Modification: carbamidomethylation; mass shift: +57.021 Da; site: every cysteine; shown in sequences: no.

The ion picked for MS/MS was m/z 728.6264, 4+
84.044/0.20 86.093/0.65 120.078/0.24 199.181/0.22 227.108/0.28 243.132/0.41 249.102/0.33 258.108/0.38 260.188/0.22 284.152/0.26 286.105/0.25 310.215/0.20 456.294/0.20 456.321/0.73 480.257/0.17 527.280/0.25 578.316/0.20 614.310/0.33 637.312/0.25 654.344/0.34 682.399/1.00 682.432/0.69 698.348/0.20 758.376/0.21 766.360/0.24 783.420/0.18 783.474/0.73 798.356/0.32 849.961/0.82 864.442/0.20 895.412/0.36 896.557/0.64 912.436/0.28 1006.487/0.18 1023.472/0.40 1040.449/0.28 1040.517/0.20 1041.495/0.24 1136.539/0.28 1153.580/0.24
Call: QHFIQEEQILEIDCTMLTPEPVLK
Probability: 0.90
Calculated monoisotopic mass: 2910.4507 Da
Intensity explained: 43%
Protein: Glycine--tRNA ligase (GARS1, P41250)
Location: 167-190
Organism: Homo sapiens
Residues the ladder does not order: Q1-Q5, Q8-I9, L10-E11, I12-M16, P19-E20, P21-K24
Fragment assignments: {"249.102": "b2-17", "310.215": "PVL internal", "456.321": "y4", "637.312": "b5-17", "654.344": "b5", "682.432": "y6", "698.348": "b11^2+", "766.360": "b6-17", "783.474": "y7", "895.412": "b7-17", "896.557": "y8", "912.436": "b7", "1023.472": "b8-17", "1136.539": "b9-17", "1153.580": "b9"}

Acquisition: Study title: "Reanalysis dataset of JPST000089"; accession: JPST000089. The sample was prepared from Homo sapiens. The sample: strain: TIG-120; material: dermal fibroblast cells. The protease used was trypsin. Acquired on TripleTOF 5600.